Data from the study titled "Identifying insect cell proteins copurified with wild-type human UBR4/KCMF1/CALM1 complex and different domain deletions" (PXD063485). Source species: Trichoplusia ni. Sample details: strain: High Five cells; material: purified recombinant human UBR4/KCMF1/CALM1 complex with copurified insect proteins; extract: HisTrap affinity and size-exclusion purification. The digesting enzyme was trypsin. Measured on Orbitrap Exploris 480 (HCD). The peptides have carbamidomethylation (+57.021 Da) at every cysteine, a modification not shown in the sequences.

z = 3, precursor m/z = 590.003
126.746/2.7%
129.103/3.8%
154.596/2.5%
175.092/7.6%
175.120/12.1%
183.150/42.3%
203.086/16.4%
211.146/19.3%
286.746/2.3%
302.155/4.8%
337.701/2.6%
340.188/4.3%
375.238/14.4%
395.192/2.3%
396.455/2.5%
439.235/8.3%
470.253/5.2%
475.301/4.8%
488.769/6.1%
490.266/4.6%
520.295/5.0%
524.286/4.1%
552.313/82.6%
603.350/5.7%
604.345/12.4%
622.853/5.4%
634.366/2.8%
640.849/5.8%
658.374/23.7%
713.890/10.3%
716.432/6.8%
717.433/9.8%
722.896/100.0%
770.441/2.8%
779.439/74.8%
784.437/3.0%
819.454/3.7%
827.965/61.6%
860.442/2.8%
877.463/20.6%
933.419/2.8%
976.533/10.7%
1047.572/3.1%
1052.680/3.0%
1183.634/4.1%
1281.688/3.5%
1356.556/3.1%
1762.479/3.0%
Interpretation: IPIEAKREDLLDVTR - 99%
PTMs: none | Matched intensity: 73% | Backbone bonds with an ion: 10 of 14 | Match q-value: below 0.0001 | Protein: T-complex protein 1 subunit zeta (LOC113496326, A0A7E5VT10) | Location: 139-153 | Measured neutral mass: 1766.987 Da | Order not fixed by the main ion series: K6-D9, V13-T14
Matched peaks: y1 = 175.120; a2 = 183.150; b2 = 211.146; PIE internal = 340.188; y3 = 375.238; y4 = 490.266; y14^3+ = 552.313; y5 = 603.350; y10^2+ = 622.853; y11^2+ = 658.374; y12-H2O^2+ = 713.890; y6 = 716.432; y12^2+ = 722.896; y13-H2O^2+ = 770.441; y13^2+ = 779.439; y14-NH3^2+ = 819.454; y14^2+ = 827.965